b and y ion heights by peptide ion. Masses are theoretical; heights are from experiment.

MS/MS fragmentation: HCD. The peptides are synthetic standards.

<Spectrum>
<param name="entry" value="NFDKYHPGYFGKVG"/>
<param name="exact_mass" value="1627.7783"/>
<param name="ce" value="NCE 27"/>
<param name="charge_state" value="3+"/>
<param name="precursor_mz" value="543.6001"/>
<x>175.108 262.119 303.203 335.682 360.224 377.146 403.185 412.719 451.711 480.222 481.248 505.241 507.293 561.754 562.780 626.827 635.288 663.799 668.304 670.356 684.341 727.377 727.846 757.875 777.380 805.363 824.430 961.489 1122.500 1269.569 1326.590</x>
<rel_int>23 13 1 1 5 5 8 100 2 7 4 3 7 6 9 8 4 9 4 6 45 10 26 8 12 34 22 2 1 1 1</rel_int>
<assignment>"y2" "b2" "y3" "y6++" "y4" "b3" "b6++" "y8++" "b7++" "b8++" "y9++" "b4" "y5" "b9++" "y10++" "y11++" "b10++" "b11++" "b5" "y6" "y12++" "y7" "b12++" "y13++" "b13++" "b6" "y8" "y9" "b9" "b10" "b11"</assignment>
</Spectrum>

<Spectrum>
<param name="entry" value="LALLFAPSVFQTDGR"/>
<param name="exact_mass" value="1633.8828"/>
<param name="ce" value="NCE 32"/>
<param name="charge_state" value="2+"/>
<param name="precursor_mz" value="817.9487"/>
<x>175.119 185.128 232.140 298.213 411.297 503.751 558.365 1006.495 1077.532 1224.601 1337.685</x>
<rel_int>8 26 12 45 7 6 6 100 40 46 10</rel_int>
<assignment>"y1" "b2" "y2" "b3" "b4" "y9++" "b5" "y9" "y10" "y11" "y12"</assignment>
</Spectrum>

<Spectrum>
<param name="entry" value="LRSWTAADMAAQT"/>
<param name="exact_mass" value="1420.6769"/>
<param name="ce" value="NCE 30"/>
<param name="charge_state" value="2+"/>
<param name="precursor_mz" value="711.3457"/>
<x>120.066 248.124 270.192 319.161 357.224 390.198 393.716 451.230 516.750 552.269 587.787 644.352 715.389 786.426 901.453 1032.493 1103.530 1174.567 1302.626</x>
<rel_int>11 34 4 8 3 2 3 32 28 27 6 9 16 20 100 42 71 81 3</rel_int>
<assignment>"y1" "y2" "b2" "y3" "b3" "y4" "b7++" "b8++" "b9++" "b10++" "b11++" "b5" "b6" "b7" "b8" "b9" "b10" "b11" "b12"</assignment>
</Spectrum>

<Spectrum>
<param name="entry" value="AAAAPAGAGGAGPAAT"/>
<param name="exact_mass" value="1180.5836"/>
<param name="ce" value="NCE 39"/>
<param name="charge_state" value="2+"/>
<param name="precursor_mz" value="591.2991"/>
<x>120.066 143.081 191.103 214.119 262.140 285.156 359.193 382.208 416.214 453.246 487.251 510.267 544.273 581.304 601.294 638.326 695.347 766.384 823.406 897.442 920.458 991.496</x>
<rel_int>20 45 11 100 1 17 8 4 4 2 1 7 1 4 1 2 8 2 22 2 1 1</rel_int>
<assignment>"y1" "b2" "y2" "b3" "y3" "b4" "y4" "b5" "y5" "b6" "y6" "b7" "y7" "b8" "y8" "b9" "b10" "b11" "b12" "y12" "b13" "b14"</assignment>
</Spectrum>

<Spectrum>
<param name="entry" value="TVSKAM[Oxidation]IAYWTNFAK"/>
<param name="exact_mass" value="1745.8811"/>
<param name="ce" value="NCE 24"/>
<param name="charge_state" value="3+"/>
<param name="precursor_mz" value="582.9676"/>
<x>147.113 201.123 317.665 374.207 383.698 409.726 465.229 491.257 580.309 584.297 634.323 747.407 765.376 766.388 773.890 800.895 818.444 929.452 981.507 1000.489</x>
<rel_int>4 17 2 11 3 10 3 5 17 2 7 8 2 29 100 2 13 43 8 2</rel_int>
<assignment>"y1" "b2" "b6++" "b7++" "y6++" "b8++" "y7++" "b9++" "y5" "b10++" "b6" "b7" "b13++" "y6" "y13++" "b14++" "b8" "y7" "b9" "y8"</assignment>
</Spectrum>

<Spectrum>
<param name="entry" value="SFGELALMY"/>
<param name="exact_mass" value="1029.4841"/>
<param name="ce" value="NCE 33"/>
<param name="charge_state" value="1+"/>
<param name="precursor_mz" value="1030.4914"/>
<x>182.081 235.108 292.129 313.122 421.172 426.206 534.256 605.293 718.377 849.417</x>
<rel_int>6 43 40 36 76 3 40 100 29 4</rel_int>
<assignment>"y1" "b2" "b3" "y2" "b4" "y3" "b5" "b6" "b7" "b8"</assignment>
</Spectrum>

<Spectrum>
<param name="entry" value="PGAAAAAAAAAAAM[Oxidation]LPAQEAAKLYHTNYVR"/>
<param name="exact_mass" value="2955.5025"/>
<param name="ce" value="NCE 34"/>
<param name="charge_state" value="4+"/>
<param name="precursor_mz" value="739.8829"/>
<x>155.081 175.119 226.119 274.187 297.156 326.674 368.193 395.204 437.251 439.230 510.267 551.294 581.304 587.641 625.336 632.844 652.341 668.362 723.378 732.883 745.384 789.400 794.416 796.913 832.431 865.453 880.958 936.490 937.500 952.464 1003.030 1011.017 1046.536 1065.548 1082.054 1083.525 1117.573 1193.643 1264.680 1335.717 1464.759 1760.908</x>
<rel_int>11 17 17 3 23 27 18 2 4 12 22 6 30 22 4 3 35 5 26 7 3 19 22 9 12 16 100 13 26 16 5 10 12 14 7 8 7 6 7 6 4 4</rel_int>
<assignment>"b2" "y1" "b3" "y2" "b4" "y5++" "b5" "y6++" "y3" "b6" "b7" "y4" "b8" "y15+++" "y16+++" "y10++" "y5" "y11++" "b10" "y12++" "y20+++" "y6" "b11" "y13++" "y14++" "b12" "y15++" "b13" "y16++" "y7" "b23++" "y17++" "y18++" "y8" "y19++" "b14" "y20++" "y9" "y10" "y11" "y12" "y15"</assignment>
</Spectrum>